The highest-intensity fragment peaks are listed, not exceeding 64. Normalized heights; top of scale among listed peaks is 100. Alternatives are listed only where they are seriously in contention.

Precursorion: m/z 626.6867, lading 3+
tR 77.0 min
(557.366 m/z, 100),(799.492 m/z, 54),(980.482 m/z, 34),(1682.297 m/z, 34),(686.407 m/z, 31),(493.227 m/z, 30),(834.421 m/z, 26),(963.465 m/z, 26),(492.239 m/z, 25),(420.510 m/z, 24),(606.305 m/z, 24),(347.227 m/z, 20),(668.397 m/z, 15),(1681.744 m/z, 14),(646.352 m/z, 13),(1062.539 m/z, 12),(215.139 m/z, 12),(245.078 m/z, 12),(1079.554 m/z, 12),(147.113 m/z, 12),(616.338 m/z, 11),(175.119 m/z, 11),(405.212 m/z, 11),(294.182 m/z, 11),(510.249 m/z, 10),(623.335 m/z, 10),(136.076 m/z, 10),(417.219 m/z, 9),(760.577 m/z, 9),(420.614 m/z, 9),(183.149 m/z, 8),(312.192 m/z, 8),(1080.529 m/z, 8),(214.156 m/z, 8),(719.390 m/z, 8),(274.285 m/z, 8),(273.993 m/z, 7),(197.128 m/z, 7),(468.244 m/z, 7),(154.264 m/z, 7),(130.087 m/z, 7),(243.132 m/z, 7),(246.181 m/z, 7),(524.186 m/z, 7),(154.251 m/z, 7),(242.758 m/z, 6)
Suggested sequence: QIMHIIDEVLEPLTVK 0.99
Formula: C85H144N20O25S; Precursor mass error: +2.7 ppm; Share of listed intensity explained: 70%; Bonds covered: 9 of 15; Protein: Fasciclin-1 (Fas1, P10674); Species: Drosophila melanogaster; Measured neutral mass: 1877.038 Da; Order taken from the database: Q1-H4, I6-E8, P12-L13
Interpreted peaks:
557.37 → y5
799.49 → y7
980.48 → b8
686.41 → y6
493.23 → b4-NH3
834.42 → b7-NH3
963.47 → b8-NH3
492.24 → b4-H2O
606.31 → b5-NH3
347.23 → y3
668.40 → y6-H2O
215.14 → internal LT
245.08 → internal DE
1079.55 → b9
147.11 → y1
294.18 → internal PLT-H2O
510.25 → b4
623.34 → b5
417.22 → b7-H2O++
312.19 → internal PLT
214.16 → a2
719.39 → b6-NH3
197.13 → internal LT-H2O
130.09 → y1-NH3
243.13 → internal LE
246.18 → y2

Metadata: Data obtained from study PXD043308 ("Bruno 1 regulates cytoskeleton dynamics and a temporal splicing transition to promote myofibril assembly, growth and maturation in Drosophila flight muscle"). Origin (species): Drosophila melanogaster. Experimental condition: material: flight muscle. Proteins were proteolysed with trypsin. The mass spectrometer used was Q Exactive HF, with HCD as the fragmentation method.